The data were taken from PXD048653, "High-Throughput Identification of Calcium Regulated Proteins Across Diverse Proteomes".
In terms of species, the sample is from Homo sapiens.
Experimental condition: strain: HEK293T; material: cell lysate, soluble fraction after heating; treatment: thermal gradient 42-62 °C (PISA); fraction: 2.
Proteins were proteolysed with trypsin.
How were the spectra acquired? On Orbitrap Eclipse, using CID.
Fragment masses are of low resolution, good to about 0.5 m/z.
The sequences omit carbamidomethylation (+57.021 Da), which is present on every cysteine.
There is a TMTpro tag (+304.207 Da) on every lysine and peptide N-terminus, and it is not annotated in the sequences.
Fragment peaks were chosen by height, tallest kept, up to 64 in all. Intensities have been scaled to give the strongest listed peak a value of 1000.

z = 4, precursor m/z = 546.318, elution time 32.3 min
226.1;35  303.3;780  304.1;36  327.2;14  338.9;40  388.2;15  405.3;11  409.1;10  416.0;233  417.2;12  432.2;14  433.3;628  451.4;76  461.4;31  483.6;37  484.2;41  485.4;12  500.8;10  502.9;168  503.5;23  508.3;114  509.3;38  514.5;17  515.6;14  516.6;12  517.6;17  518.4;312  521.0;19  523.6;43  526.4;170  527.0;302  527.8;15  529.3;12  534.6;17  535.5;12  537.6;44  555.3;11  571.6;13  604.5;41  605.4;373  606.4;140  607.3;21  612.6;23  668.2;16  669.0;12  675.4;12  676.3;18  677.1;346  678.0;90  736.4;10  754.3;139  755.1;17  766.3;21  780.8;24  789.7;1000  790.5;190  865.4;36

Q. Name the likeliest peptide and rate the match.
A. EVKEEEPGAPGK (prob. 99%)

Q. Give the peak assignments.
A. 226.1 is y1++ | 303.3 is y3++ | 338.9 is y4++ | 416.0 is y6++ | 433.3 is y1-H2O | 451.4 is y1 | 483.6 is b3++ | 508.3 is y2 | 509.3 is y2 isotope | 605.4 is y3 | 606.4 is y3 isotope | 612.6 is b5++ | 677.1 is b6++ | 754.3 is b8++ | 789.7 is b9++